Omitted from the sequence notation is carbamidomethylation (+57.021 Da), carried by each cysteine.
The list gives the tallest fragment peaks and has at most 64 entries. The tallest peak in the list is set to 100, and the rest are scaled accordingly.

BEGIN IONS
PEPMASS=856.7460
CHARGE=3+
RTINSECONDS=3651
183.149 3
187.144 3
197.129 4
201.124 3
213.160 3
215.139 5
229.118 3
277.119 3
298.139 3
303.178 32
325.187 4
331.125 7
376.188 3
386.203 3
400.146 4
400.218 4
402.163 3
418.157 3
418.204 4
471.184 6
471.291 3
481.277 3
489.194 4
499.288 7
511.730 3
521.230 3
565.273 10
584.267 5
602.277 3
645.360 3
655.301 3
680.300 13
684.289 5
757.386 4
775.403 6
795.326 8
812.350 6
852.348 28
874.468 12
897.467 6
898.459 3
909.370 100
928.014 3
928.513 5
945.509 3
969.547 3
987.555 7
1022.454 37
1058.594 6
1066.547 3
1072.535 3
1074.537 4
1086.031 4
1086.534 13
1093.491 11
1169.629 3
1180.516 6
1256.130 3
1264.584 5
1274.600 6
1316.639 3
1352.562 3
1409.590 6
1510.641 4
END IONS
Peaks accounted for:
m/z 187.144: a2
m/z 197.129: b2-H2O
m/z 201.124: internal-EV-CO
m/z 213.160: internal-VL
m/z 215.139: b2
m/z 229.118: internal-EV
m/z 277.119: internal-FE
m/z 303.178: y2
m/z 325.187: b3-H2O
m/z 331.125: internal-TGGD
m/z 376.188: internal-VFE
m/z 386.203: internal-TQGV
m/z 400.218: b4
m/z 418.204: y3
m/z 471.291: a5
m/z 481.277: b5-H2O
m/z 499.288: b5
m/z 511.730: y9 2+
m/z 565.273: y4
m/z 680.300: y5
m/z 757.386: b7-H2O
m/z 775.403: b7
m/z 795.326: y6
m/z 852.348: y7
m/z 874.468: b8
m/z 909.370: y8
m/z 969.547: b9-H2O
m/z 987.555: b9
m/z 1022.454: y9
m/z 1058.594: b10
m/z 1093.491: y10
m/z 1180.516: y11
m/z 1352.562: y13
m/z 1409.590: y14
m/z 1510.641: y15
Interpretation: LTQGVFEVLATGGDSALGGDDFDQR (confidence 0.99)
Mods: none
Elemental formula: C110H170N30O41
Share of listed intensity explained: 75%
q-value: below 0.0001
Protein match: Chaperone protein HscA homolog (hscA, Q0KCG7)
Species: Cupriavidus necator
Observed mass: 2567.216 Da

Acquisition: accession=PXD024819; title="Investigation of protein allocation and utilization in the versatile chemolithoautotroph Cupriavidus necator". The specimen is from Cupriavidus necator H16. Sample details: strain: H16 (DSM 428); genome: GCA_000009285.2; material: whole cells; setting: chemostat steady state; medium: minimal medium, ammonium limitation (fructose carbon source); dilution rate: 0.20 per hour. Protein cleavage by trypsin. Precursors were fragmented using HCD; instrument: Q Exactive HF.